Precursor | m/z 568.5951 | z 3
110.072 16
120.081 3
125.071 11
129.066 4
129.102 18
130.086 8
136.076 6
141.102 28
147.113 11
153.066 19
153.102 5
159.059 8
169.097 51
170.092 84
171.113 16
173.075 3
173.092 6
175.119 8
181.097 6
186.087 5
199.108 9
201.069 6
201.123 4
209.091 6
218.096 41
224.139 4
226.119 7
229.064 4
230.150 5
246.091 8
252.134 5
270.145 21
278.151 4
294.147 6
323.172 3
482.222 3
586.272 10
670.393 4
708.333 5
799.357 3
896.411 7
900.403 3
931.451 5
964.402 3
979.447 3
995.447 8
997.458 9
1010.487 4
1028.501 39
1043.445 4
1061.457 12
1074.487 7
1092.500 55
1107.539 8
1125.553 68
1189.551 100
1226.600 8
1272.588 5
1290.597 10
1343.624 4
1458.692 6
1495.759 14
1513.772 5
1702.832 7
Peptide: NMPATPPTADREEM(ox)K
Match confidence: near certain
Chemical formula: C69H114N20O26S2 | Calculated monoisotopic mass: 1702.7655 Da | Share of listed intensity explained: 53% | Observed mass: 1702.763 Da | Stretches of unproven order: N1-M2, P3-A4, T8-D10, R11-E13
Peak identities: 129.10 [y1-H2O], 130.09 [y1-NH3], 147.11 [y1], 218.10 [a2], 229.06 [b2-NH3], 230.15 [y2-CH4SO], 246.09 [b2], 252.13 [PAT-H2O internal], 270.15 [PAT internal], 294.15 [y2], 482.22 [PPTAD internal], 586.27 [y10-H2O++], 708.33 [y5], 931.45 [y8-CH4SO], 995.45 [y8], 1028.50 [y9-CH4SO], 1074.49 [y9-H2O], 1092.50 [y9], 1125.55 [y10-CH4SO], 1189.55 [y10], 1226.60 [y11-CH4SO], 1272.59 [y11-H2O], 1290.60 [y11], 1343.62 [y12-H2O], 1458.69 [y13]

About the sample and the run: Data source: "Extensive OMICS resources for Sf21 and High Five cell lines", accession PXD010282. Species in the dataset: Spodoptera frugiperda and Trichoplusia ni. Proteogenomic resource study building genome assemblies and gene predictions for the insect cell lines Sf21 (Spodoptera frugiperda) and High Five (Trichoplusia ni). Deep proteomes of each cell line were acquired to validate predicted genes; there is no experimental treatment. Experimental condition: strain: Sf21; material: cells; extract: tryptic peptides, high pH reversed-phase prefractionated; method: MaxQuant Andromeda peak list, HCD FTMS. The protein sample was treated with trypsin for digestion. Fragment peaks have been charge-reduced to 1+ wherever their charge could be determined.